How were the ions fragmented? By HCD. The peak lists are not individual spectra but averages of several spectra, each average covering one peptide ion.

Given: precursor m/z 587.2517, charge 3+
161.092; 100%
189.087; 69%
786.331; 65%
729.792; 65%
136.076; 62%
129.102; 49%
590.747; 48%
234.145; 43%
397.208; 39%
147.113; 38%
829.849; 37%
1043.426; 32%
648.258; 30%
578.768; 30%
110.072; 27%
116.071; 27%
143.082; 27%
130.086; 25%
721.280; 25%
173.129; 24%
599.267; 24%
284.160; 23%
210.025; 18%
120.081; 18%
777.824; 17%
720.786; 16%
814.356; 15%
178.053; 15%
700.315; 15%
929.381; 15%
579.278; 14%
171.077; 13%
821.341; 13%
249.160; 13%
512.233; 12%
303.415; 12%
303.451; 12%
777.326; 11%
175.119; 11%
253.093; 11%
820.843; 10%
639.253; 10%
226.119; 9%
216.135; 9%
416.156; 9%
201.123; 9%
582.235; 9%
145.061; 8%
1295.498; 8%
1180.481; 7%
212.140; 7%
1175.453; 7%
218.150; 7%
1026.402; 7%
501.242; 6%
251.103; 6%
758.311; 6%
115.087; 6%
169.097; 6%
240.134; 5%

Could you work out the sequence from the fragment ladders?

The precursor ion at m/z 587.2517 carries charge 3+, so its neutral mass is 1758.733 Da.

y ions in order from the C-terminus, measured from water plus a proton (19.018):
y1 147.113: +128.095 = K
y2 234.145: +87.032 = S
y3 397.208: +163.063 = Y
y4 512.233: +115.025 = D
y5 599.267: +87.034 = S
y6 700.315: +101.048 = T
y7 814.356: +114.041 = N
y8 929.381: +115.025 = D
y9 1043.426: +114.045 = N
y10 1180.481: +137.055 = H
y11 1295.498: +115.017 = D
The whole peptide (MH+) lies 464.24 above the last y ion, matching a gap, left open

These steps get as far as <gap 464.24>DHNDNTSDYSK, leaving the gaps open.

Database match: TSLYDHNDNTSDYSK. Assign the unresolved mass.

464.24 = TSLY (calculated 464.227)
The peptide's calculated mass is 1758.733 Da.

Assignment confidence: 99%
Fragment assignments: y1 = 147.11, y2 = 234.15, y3 = 397.21, y4 = 512.23, y5 = 599.27, y6 = 700.32, y7 = 814.36, y8 = 929.38, y9 = 1043.43, y10 = 1180.48, y10++ = 590.75, y11 = 1295.50, y11++ = 648.26, y12++ = 729.79, y13++ = 786.33, y14++ = 829.85, b2 = 189.09, y1-H2O = 129.10, y1-NH3 = 130.09, y2-H2O = 216.14, y5-NH3 = 582.24, y9-NH3 = 1026.40, y11-H2O++ = 639.25, y12-H2O++ = 720.79, y12-NH3++ = 721.28, y13-H2O++ = 777.33, y13-NH3++ = 777.82, y14-H2O++ = 820.84, y14-NH3++ = 821.34, b2-H2O = 171.08, b3-H2O = 284.16, a2 = 161.09, internal SL-CO = 173.13, internal SL = 201.12, internal YS = 251.10, internal DH = 253.09, internal YDH = 416.16, imm H = 110.07, imm Y = 136.08